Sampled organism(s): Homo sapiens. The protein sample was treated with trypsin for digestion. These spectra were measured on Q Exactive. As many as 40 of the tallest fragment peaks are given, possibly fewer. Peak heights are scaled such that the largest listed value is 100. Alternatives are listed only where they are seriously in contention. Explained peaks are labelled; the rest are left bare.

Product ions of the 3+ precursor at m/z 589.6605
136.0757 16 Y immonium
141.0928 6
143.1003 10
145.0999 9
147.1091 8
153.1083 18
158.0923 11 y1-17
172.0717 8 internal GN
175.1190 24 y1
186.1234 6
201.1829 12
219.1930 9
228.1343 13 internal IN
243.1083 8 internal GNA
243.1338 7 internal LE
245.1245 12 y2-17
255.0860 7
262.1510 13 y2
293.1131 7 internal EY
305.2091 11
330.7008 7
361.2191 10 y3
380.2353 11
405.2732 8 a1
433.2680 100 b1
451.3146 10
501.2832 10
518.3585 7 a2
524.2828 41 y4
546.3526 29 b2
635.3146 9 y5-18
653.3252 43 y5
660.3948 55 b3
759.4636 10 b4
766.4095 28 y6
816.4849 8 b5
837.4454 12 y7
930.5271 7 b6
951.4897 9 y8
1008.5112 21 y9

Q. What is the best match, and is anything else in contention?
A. {"(+304.21)-QINVGNALEYVSR": "99%"}

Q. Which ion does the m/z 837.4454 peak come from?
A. The identity of the m/z 837.4454 peak is y7: the last 7 residues (ALEYVSR), charge 1+.

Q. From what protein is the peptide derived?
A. Collagen alpha-3(VI) chain (COL6A3, P12111), residues 1309 to 1321.